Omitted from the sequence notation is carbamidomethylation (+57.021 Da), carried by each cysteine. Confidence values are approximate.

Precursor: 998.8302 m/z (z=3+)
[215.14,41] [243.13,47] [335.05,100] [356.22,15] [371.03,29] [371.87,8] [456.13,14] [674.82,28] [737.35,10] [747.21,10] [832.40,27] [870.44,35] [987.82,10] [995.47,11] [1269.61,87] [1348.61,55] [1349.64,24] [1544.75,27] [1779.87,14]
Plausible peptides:
* ELLTPEQYNKPHPVPANAYGATYGAHR: probable
PTMs: none | Formula: C135H200N38O40 | Mass error: -3.2 ppm | Share of listed intensity explained: 57% | Backbone bonds with an ion: 7 of 26 | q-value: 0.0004 | Order not shown by the fragments: E1-L2, P5-H12, P13-V14, P15-A18, G20-R27
Fragment matches:
ion	m/z
a2+	215.14
b2+	243.13
b3+	356.22
y13++	674.82
y8+	832.40
y9+	995.47
y23++	1269.61
y13+	1348.61
y15+	1544.75

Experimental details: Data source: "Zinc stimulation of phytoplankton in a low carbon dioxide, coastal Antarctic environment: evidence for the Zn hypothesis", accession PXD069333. Conditions of this sample: organism: marine phytoplankton community (marine metagenome); material: seawater particulate biomass on GFF filter; setting: coastal Antarctic surface ocean, shipboard incubation; treatment: zinc. Enzyme used for proteolysis: trypsin. Spectra were acquired on Orbitrap Fusion.